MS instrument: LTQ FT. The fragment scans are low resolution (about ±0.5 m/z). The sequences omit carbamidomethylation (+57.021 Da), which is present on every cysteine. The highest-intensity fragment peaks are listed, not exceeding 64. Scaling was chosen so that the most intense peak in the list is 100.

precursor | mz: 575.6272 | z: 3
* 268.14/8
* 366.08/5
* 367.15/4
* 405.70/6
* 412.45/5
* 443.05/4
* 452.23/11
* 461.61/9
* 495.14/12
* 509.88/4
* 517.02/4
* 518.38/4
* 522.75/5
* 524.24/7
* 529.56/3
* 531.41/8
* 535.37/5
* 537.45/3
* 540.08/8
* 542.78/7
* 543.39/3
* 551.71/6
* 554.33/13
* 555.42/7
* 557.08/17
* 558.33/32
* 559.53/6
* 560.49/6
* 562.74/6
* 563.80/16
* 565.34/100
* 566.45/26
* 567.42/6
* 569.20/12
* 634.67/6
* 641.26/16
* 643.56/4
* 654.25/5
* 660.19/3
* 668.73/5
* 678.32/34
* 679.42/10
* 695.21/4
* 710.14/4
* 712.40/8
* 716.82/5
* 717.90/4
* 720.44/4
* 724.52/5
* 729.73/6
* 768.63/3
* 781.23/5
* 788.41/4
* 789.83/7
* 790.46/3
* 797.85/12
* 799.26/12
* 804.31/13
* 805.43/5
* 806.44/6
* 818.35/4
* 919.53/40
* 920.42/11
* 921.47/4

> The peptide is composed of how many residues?
The peptide has 14 residues.

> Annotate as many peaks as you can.
y4+ at 554.33 | y5+ at 641.26 | y6+ at 804.31 | y7+ at 919.53 | y8++ at 524.24 | b2+ at 268.14 | b5+ at 565.34 | b6+ at 678.32 | b7+ at 806.44 | b8++ at 461.61 | b9++ at 542.78 | y4+ iso1 at 555.42 | b5+ iso1 at 566.45 | b6+ iso1 at 679.42 | y6+ iso1 at 805.43 | y7+ iso1 at 920.42

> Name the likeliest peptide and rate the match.
[Ammonia-loss]-QRPAEIKDYSPYFK - almost certain